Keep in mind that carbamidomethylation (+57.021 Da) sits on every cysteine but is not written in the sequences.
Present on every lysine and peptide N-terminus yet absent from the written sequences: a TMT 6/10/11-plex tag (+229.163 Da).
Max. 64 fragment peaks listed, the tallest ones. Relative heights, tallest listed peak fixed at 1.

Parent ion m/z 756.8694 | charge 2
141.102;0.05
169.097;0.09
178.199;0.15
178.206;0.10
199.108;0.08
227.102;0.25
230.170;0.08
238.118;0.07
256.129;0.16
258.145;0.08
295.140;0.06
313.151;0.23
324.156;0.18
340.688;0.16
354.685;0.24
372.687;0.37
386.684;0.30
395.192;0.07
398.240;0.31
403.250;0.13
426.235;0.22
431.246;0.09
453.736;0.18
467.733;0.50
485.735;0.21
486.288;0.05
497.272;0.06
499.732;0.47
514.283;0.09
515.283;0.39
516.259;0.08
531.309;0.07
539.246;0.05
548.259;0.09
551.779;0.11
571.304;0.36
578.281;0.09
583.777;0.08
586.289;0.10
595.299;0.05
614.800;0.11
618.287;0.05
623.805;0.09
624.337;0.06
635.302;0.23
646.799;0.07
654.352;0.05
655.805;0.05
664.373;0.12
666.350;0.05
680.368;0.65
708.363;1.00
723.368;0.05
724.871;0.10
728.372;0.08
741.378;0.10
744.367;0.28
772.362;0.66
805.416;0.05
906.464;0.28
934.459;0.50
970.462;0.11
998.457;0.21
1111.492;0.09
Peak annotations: 515.283 (y6) | 741.378 (y8) | 431.246 (b2) | 578.281 (b3) | 635.302 (b4) | 772.362 (b5) | 998.457 (b7) | 499.732 (b7^2) | 548.259 (b8^2) | 583.777 (b9^2) | 655.805 (b11^2) | 497.272 (y6-H2O) | 723.368 (y8-H2O) | 514.283 (b3-CH4SO) | 571.304 (b4-CH4SO) | 708.363 (b5-CH4SO) | 805.416 (b6-CH4SO) | 934.459 (b7-CH4SO) | 646.799 (b11-H2O^2) | 403.250 (a2) | 744.367 (a5) | 970.462 (a7) | 724.871 (p-CH4SO^2) | 238.118 (int PAS-H2O) | 256.129 (int PAS) | 258.145 (int SGL) | 313.151 (int PASG) | 324.156 (int PEP) | 395.192 (int PEPA) | 426.235 (int PASGL) | 539.246 (int PEPASG) | 230.170 (tag ion)
Top candidate: SNM(ox)GHPEPASGLA
ID confidence: 99%
Chemical formula: C60[13C]4H102N17[15N]O22S
Calculated mass: 1511.7241 Da
Bonds covered: 8 of 12
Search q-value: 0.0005
Source protein: Fatty acid synthase (Fasn, P19096)
Residues: 327-339
Protein's organism: Mus musculus
Measured neutral mass: 1511.724 Da
Specificity: one end was not made by the enzyme
Order taken from the database: S1-N2, P6-E7, S10-G11, L12-A13

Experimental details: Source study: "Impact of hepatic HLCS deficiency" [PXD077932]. The sample was taken from Mus musculus. Recorded for this sample: run type: fraction series; material: liver; genotype: Hlcs floxed; time: 24 h fasted; tmt mix: eGFP-injected control and iCre-injected Hlcs liver knockout; fraction: 4. Digestion: trypsin. The instrument was Orbitrap Fusion Lumos, and the fragmentation method was HCD.